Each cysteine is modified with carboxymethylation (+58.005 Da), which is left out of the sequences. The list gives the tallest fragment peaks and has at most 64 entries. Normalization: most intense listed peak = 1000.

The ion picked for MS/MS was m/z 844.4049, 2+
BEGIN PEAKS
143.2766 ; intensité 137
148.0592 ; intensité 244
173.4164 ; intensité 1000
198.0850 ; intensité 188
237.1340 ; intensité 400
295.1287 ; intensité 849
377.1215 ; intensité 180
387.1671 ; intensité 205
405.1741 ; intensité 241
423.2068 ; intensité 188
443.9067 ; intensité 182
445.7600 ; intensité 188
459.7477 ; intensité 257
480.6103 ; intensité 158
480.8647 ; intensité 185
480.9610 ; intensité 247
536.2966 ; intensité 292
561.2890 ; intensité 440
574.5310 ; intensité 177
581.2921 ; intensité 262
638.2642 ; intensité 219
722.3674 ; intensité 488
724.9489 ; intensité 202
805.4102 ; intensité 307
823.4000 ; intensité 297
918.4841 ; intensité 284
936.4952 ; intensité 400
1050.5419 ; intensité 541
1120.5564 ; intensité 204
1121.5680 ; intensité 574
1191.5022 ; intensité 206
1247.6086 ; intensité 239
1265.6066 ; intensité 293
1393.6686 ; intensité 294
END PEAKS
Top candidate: HVWLGETINAGSQFE (confidence 0.99)
Mods: none
Molecular formula: C76H110N20O24
Calculated mass: 1686.8002 Da
Precursor mass error: -2.9 ppm
Explained intensity: 65%
Cleavages seen: 11 of 14
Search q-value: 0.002
From protein: Collagen alpha-2(I) chain (COL1A2, P08123)
Residues: 1225-1239
Species: Homo sapiens
Order not shown by the fragments: H1-V2, G5-E6, G11-S12
Explained peaks:
ion	m/z
y1	148.0592
b2	237.1340
y2	295.1287
y3-H2O	405.1741
b3	423.2068
b8-H2O²⁺	459.7477
b4	536.2966
b10²⁺	561.2890
b11-NH3²⁺	581.2921
b6	722.3674
b7-H2O	805.4102
b7	823.4000
b8-H2O	918.4841
b8	936.4952
b9	1050.5419
b10	1121.5680
b12-H2O	1247.6086
b12	1265.6066
b13	1393.6686

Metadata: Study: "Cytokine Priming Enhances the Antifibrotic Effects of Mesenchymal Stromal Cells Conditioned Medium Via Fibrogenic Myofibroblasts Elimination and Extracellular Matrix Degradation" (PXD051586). The sample was taken from Homo sapiens. Sample conditions: strain: adipose-derived mesenchymal stromal cells; material: conditioned medium; treatment: none (resting); extract: proteins retained on 3 kDa filter. Protein digestion was performed with trypsin. The mass spectrometer used for acquisition was Orbitrap Fusion.